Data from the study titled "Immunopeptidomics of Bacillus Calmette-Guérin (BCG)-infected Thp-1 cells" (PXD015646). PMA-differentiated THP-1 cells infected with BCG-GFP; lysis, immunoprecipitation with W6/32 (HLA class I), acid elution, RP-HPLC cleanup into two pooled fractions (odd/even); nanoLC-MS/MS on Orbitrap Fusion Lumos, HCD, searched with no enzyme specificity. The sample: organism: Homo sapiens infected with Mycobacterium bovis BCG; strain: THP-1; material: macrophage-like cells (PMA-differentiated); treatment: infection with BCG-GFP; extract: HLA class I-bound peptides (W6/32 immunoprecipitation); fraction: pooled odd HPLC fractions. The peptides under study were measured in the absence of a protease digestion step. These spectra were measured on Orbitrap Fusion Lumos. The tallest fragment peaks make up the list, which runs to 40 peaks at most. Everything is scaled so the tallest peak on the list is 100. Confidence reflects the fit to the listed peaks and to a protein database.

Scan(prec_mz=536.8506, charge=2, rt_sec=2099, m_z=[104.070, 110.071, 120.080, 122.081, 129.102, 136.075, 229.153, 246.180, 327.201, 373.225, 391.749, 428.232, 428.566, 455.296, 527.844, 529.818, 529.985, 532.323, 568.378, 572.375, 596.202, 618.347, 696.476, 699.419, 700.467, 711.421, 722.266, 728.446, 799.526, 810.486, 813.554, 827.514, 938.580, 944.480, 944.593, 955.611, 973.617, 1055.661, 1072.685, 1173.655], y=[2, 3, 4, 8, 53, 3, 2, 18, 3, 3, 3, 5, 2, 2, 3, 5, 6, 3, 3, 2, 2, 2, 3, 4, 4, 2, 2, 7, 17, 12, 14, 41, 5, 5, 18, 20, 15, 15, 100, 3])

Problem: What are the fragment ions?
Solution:
  229.153 y2-17
  246.180 y2
  327.201 internal NLV
  373.225 b3
  455.296 internal KNLV
  527.844 precursor-18^2
  572.375 y5
  700.467 y6
  711.421 b6-17
  728.446 b6
  810.486 b7-17
  813.554 y7
  827.514 b7
  938.580 b8-17
  944.593 y8
  955.611 b8
  1072.685 precursor

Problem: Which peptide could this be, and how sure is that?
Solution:
1) KMLKNLVKV	99%

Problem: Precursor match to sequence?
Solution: That is an error of +2.6 ppm, since the calculated m/z is 536.8492.

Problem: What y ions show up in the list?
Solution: y2, y5, y6, y7 and y8.

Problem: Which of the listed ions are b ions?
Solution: b3, b6, b7 and b8.